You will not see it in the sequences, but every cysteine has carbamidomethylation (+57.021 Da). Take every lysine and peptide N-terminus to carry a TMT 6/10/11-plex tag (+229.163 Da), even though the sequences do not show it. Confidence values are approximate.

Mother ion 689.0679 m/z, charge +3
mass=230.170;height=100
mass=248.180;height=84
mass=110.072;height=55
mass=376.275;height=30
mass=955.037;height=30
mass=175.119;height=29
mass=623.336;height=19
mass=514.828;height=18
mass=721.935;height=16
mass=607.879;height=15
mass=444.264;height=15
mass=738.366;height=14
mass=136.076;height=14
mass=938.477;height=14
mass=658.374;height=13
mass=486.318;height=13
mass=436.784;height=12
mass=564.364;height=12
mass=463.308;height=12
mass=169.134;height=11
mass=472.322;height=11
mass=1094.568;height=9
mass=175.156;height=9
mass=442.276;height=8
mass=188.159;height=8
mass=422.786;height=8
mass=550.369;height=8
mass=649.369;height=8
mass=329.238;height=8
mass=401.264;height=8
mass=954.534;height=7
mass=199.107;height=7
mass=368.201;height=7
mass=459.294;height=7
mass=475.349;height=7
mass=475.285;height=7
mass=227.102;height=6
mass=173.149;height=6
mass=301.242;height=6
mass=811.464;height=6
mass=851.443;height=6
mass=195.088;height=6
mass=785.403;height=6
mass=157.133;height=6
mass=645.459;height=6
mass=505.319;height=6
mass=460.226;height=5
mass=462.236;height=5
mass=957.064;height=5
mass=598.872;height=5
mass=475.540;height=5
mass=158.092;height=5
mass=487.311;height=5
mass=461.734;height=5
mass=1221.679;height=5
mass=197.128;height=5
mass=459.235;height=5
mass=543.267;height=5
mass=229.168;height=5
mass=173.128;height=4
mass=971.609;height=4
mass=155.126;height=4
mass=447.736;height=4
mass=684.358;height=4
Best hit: VDKAVGVSIDCSK
Reliability: 0.99
Competing matches: none
Chemical formula: C81[13C]12H160N19[15N]3O27S
Theoretical neutral mass: 2064.1858 Da
Share of listed intensity explained: 43%
Backbone bonds with an ion: 12 of 12
Protein match: Ig-like domain-containing protein (A0AAA9T0J6)
Position in protein: 61-73
Taxon: Bos taurus
Annotation:
376.275,y1
463.308,y2
623.336,y3
738.366,y4
851.443,y5
938.477,y6
1094.568,y8
811.464,y11^2+
329.238,b1
444.264,b2
401.264,b3^2+
436.784,b4^2+
486.318,b5^2+
514.828,b6^2+
564.364,b7^2+
607.879,b8^2+
721.935,b10^2+
598.872,b8-H2O^2+
301.242,a1
230.170,whole tag

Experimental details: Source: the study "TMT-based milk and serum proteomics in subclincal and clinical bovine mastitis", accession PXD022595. The origin of the sample is Bos taurus. BCA protein assay; 35 µg protein reduced (DTT), alkylated (IAA), acetone-precipitated, trypsin-digested; TMT sixplex labelling with pooled internal standard; DDA LC-MS/MS on Q Exactive. Sample details: material: serum. Proteins were proteolysed with trypsin. Mass spectrometer: Q Exactive.